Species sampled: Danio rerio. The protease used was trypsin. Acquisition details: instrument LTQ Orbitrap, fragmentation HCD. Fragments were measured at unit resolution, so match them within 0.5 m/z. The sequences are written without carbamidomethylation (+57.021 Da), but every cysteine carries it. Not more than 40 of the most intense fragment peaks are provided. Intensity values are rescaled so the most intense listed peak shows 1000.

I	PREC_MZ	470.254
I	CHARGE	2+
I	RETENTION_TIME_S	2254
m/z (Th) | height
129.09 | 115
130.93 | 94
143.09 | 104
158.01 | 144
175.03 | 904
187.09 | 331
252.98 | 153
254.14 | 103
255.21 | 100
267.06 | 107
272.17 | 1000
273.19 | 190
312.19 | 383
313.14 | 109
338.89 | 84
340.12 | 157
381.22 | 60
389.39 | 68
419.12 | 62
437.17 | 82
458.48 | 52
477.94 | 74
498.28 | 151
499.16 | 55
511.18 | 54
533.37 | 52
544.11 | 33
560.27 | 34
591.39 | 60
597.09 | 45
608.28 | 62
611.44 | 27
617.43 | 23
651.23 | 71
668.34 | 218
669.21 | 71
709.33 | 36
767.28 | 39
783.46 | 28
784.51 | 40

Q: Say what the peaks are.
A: 175.03 y1 +R, 783.46 y7, 498.28 b4, 611.44 b5 +L, 158.01 y1-NH3, 312.19 y3-NH3, 129.09 a1, 272.17 y2 or b2, 668.34 y6 or b6, 499.16 b4 isotope

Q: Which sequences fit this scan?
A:
1. RDEPLGPR [85%]
2. ASLGLADHR [10%]

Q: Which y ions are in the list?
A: y1 and y7.

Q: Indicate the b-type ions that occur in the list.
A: b4 and b5.

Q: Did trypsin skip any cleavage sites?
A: 1, C-terminal to R1.

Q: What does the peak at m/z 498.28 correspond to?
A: m/z 498.28 is labelled b4, which refers to the first 4 residues (RDEP), charge 1+.